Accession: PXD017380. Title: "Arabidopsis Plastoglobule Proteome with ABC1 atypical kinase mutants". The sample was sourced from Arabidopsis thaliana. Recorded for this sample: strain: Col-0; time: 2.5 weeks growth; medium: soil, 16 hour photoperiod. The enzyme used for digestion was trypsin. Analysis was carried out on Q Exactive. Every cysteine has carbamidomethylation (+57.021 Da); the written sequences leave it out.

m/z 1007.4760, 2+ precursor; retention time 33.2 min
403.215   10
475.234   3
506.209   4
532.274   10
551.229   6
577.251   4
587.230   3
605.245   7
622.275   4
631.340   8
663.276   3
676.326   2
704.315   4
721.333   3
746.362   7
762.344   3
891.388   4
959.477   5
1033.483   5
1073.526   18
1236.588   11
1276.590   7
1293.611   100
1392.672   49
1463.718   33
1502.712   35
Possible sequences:
* AFSNMAVGYNNVDVEAANK | near certain
Modifications: none | Formula: C86H132N24O30S | Monoisotopic mass: 2012.9262 Da | Mass error: +5.6 ppm | Matched intensity: 78% | Measured neutral mass: 2012.937 Da
Ion assignments:
- 1293.611: y12
- 1392.672: y13
- 1463.718: y14
- 1073.526: y10
- 1236.588: y11
- 532.274: y5
- 631.340: y6
- 1276.590: y12-NH3
- 746.362: y7
- 605.245: b6-NH3
- 551.229: b5
- 959.477: y9
- 622.275: b6
- 704.315: b7-NH3
- 721.333: b7